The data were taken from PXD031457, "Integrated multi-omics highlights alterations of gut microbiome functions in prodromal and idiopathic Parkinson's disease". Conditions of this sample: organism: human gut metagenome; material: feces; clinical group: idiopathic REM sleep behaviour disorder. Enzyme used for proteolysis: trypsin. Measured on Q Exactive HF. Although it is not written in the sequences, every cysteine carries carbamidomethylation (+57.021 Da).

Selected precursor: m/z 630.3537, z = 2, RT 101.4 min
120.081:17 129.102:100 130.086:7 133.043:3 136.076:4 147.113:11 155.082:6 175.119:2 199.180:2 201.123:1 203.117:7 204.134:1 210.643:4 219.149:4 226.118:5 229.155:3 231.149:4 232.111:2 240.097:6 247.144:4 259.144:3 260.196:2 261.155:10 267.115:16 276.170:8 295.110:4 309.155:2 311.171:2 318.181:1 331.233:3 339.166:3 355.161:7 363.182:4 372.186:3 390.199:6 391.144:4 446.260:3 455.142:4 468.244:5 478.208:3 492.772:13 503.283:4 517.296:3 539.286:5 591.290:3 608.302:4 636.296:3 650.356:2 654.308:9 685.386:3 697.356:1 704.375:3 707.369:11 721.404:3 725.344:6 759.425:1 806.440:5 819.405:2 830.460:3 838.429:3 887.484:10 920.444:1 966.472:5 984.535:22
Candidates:
* FKPGAELADAIK: 0.99
PTMs: none | Chemical formula: C58H94N14O17 | Precursor error: +0.6 ppm | Share of listed intensity explained: 55% | Cleavages seen: 9 of 11 | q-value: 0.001 | Order not shown by the fragments: F1-K2, E6-L7
Annotated peaks:
| m/z | ion |
|---|---|
| 120.081 | F immonium |
| 129.102 | y_1-H2O |
| 130.086 | y_1-NH3 |
| 147.113 | y_1 |
| 226.118 | internal PGA |
| 259.144 | b_2-NH3 |
| 260.196 | y_2 |
| 276.170 | b_2 |
| 331.233 | y_3 |
| 355.161 | internal PGAE |
| 446.260 | y_4 |
| 468.244 | internal PGAEL |
| 492.772 | y_10++ |
| 517.296 | y_5 |
| 759.425 | y_7 |
| 830.460 | y_8 |
| 887.484 | y_9 |
| 984.535 | y_10 |